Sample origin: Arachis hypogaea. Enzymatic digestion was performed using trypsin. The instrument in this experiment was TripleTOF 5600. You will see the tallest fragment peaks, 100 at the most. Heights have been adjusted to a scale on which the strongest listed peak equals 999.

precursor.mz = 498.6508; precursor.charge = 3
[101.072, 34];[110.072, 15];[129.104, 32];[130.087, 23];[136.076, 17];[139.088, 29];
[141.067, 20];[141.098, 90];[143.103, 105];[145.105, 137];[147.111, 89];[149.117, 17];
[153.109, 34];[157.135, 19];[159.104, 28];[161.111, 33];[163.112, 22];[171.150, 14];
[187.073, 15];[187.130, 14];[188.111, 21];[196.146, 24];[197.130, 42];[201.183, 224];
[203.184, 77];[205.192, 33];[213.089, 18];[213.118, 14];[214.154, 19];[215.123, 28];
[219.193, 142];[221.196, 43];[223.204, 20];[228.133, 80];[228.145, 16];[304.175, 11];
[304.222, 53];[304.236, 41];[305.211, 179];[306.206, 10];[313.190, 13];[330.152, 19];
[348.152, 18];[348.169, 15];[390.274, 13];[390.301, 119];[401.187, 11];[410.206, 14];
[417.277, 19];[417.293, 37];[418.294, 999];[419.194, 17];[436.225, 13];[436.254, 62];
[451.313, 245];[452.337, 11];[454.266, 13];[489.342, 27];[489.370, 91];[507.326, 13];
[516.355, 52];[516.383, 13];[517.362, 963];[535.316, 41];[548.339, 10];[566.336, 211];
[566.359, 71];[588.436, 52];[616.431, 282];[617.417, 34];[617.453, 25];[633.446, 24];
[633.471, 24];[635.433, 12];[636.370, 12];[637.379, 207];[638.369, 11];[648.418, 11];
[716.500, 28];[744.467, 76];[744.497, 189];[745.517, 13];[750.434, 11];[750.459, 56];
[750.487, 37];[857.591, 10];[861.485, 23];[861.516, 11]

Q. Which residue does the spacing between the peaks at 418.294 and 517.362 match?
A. gap=99.068; residue=valine (V); residue mass=99.068

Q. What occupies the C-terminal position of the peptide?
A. K, that is, lysine.

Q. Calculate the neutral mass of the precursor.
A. From (m/z − 1.00728) × 3 we get 1492.931 Da.

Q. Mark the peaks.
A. 451.313 (y1 +K[+304.2054]); 566.336 (y2 +D); 637.379 (y3 +A); 750.459 (y4 +L); 418.294 (b1 +[+304.2054]-L); 517.362 (b2 +V); 616.431 (b3 +V); 744.497 (b4 +Q); 857.591 (b5 +L); 548.339 (y2-H2O); 861.485 (y5-NH3); 390.301 (a1); 489.370 (a2); 588.436 (a3); 228.133 (int(VQ)); 101.072 (imm. Q); 305.211 (intact tag)

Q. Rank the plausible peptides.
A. [+304.2054]-LVVQLADK[+304.2054], probability 99%

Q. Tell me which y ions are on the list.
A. y1, y2, y3 and y4.

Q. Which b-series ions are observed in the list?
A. b1, b2, b3, b4 and b5.

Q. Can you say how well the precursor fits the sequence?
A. From the calculated m/z, 498.6552, an error of -8.9 ppm follows.